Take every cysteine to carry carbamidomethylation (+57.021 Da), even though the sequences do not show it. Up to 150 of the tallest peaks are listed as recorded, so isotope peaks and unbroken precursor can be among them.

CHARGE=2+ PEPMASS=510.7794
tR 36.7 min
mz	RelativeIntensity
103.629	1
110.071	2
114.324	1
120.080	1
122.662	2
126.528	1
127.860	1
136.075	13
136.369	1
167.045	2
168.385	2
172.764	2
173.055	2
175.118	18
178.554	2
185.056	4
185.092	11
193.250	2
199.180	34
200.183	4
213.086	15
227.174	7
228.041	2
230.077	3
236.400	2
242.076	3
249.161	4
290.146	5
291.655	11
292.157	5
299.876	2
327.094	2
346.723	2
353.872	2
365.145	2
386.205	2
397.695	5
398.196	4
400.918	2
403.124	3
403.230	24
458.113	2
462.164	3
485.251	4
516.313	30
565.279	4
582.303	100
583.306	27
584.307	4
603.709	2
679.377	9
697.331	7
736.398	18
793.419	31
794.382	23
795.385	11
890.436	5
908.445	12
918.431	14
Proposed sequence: LIPDPFYR
Confidence in the match: secure
Formula: C50H73N11O12
Precursor mass error: +0.2 ppm
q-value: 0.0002
From protein: Beta-mannosidase (Fjoh_2713, A5FGD2)
Residues: 61-68
Measured neutral mass: 1019.544 Da
Order not shown by the fragments: F6-Y7
Fragment assignments:
m/z 120.080: imm. F
m/z 136.075: imm. Y
m/z 175.118: y1
m/z 185.092: int(PD-CO)
m/z 199.180: a2
m/z 200.183: a2 isotope
m/z 213.086: int(PD)
m/z 227.174: b2
m/z 291.655: y4++
m/z 292.157: y4++ isotope
m/z 397.695: y6++
m/z 398.196: y6++ isotope
m/z 485.251: y3
m/z 565.279: y4-NH3
m/z 582.303: y4
m/z 583.306: y4 isotope
m/z 584.307: y4 2nd isotope
m/z 697.331: y5
m/z 794.382: y6
m/z 795.385: y6 isotope
m/z 890.436: y7-NH3

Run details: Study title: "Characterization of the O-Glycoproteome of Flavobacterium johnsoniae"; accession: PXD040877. The sample was taken from Flavobacterium johnsoniae UW101. Recorded for this sample: strain: UW101; extract: SDS-PAGE gel bands, trypsin digest. The peptides come from proteins digested with trypsin. Instrument for these spectra: Orbitrap Fusion Lumos.